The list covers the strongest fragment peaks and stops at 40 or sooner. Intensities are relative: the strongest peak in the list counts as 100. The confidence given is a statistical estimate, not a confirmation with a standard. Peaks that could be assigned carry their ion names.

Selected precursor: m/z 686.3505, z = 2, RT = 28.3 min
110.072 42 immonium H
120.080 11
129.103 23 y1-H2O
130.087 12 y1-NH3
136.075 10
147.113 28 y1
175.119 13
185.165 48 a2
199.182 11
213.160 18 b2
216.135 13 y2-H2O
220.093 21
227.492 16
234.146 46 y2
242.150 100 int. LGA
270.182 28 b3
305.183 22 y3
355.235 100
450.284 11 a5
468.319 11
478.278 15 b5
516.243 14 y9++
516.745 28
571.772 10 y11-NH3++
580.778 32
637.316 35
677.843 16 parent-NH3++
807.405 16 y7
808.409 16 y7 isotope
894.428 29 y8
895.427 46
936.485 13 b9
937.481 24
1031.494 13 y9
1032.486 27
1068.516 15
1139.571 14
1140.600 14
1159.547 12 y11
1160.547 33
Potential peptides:
  VLGAHSLEEMASK | 99%
Elemental formula: C58H98N16O20S
Monoisotopic mass: 1370.6864 Da
Precursor mass error: +0.0 ppm
Bond coverage: 9 of 12
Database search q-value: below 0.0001
Species: Bos taurus
Precursor neutral mass: 1370.686 Da
Order not shown by the fragments: V1-L2, L7-E9

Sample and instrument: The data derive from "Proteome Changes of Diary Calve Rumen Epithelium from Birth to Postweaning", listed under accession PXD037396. Sample: Bos taurus. Sample details: strain: Holstein; material: rumen epithelium. Proteins were proteolysed with trypsin. For these measurements the instrument was Q Exactive HF and fragmentation was done by HCD.